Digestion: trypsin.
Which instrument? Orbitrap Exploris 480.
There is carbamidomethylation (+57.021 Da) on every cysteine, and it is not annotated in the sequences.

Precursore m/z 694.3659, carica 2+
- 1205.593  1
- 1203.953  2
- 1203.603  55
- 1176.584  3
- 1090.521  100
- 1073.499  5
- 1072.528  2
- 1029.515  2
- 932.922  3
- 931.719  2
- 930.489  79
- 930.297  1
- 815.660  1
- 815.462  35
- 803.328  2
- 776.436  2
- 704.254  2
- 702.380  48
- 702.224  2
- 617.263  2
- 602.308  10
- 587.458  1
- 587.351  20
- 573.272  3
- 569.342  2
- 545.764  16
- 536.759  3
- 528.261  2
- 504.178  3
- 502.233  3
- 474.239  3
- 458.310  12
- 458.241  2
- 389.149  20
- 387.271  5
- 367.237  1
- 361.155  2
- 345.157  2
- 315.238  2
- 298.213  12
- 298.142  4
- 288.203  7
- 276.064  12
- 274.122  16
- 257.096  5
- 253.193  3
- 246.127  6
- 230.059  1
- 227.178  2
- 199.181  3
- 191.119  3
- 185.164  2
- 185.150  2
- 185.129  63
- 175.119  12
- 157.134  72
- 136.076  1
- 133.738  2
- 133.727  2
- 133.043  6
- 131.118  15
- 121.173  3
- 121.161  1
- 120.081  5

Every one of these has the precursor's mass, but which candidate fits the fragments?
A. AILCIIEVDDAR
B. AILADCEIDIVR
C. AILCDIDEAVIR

Best fit: C
Matches among the b and y ions: 9 for A, 8 for B and 16 for C.

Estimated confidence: confident, 99%
Marked peaks:
- 175.12: y1
- 288.20: y2
- 387.27: y3
- 458.31: y4
- 587.35: y5
- 702.38: y6
- 815.46: y7
- 930.49: y8
- 1090.52: y9
- 545.76: y9 2+
- 1203.60: y10
- 602.31: y10 2+
- 185.13: b2
- 298.21: b3
- 458.24: b4
- 573.27: b5
- 569.34: y5-H2O
- 1073.50: y9-NH3
- 536.76: y9-H2O 2+
- 157.13: a2
- 199.18: int IL-CO
- 227.18: int IL
- 246.13: int LC-CO
- 274.12: int LC
- 276.06: int CD
- 389.15: int LCD
- 502.23: int ILCD
- 504.18: int CDID
- 133.04: imm. C(cam)